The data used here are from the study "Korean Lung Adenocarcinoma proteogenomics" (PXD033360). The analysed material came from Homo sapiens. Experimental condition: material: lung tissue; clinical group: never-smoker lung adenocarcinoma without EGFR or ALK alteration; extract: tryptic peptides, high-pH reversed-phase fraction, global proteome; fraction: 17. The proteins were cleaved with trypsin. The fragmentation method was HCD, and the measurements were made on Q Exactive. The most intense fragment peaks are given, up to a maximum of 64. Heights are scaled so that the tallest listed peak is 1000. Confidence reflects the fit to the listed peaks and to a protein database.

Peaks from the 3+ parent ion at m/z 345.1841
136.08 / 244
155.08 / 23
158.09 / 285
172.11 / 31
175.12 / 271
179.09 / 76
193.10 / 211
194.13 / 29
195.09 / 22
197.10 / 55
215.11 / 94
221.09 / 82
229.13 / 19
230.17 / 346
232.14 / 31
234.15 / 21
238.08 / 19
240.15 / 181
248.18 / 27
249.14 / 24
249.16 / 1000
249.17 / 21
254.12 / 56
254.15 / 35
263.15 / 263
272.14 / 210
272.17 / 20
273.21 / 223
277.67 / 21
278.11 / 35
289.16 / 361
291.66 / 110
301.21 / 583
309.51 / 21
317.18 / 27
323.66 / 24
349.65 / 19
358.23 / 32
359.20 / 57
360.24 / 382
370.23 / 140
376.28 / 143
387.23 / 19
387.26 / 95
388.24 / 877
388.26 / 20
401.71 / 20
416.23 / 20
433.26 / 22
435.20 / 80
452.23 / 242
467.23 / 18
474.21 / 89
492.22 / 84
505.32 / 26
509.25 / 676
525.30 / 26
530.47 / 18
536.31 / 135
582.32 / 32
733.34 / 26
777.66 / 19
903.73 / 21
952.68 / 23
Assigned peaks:
175.12  y1 +R
232.14  y2 +G
289.16  y3 +G
452.23  y4 +Y
509.25  y5 +G
323.66  y6 2+ +H
733.34  y7 +S
301.21  b1 +[TMT6plex]-A
388.24  b2 +S
525.30  b3 +H
263.15  b3 2+
582.32  b4 +G
291.66  b4 2+
401.71  b6 2+ +YG
158.09  y1-NH3
215.11  y2-NH3
272.14  y3-NH3
435.20  y4-NH3
492.22  y5-NH3
370.23  b2-H2O
254.15  b3-H2O 2+
273.21  a1
360.24  a2
193.10  internal-GY-CO
195.09  internal-HG
221.09  internal-GY
278.11  internal-GYG
136.08  Imm-Y
230.17  tag ion
Best hit: [TMT6plex]-ASHGYGGR
Probability correct: 99%
Modified residues: a TMT 6/10/11-plex tag on the N-terminus | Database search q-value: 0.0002 | From protein: Hematopoietic lineage cell-specific protein (HCLS1, P14317) | Stretches of unproven order: none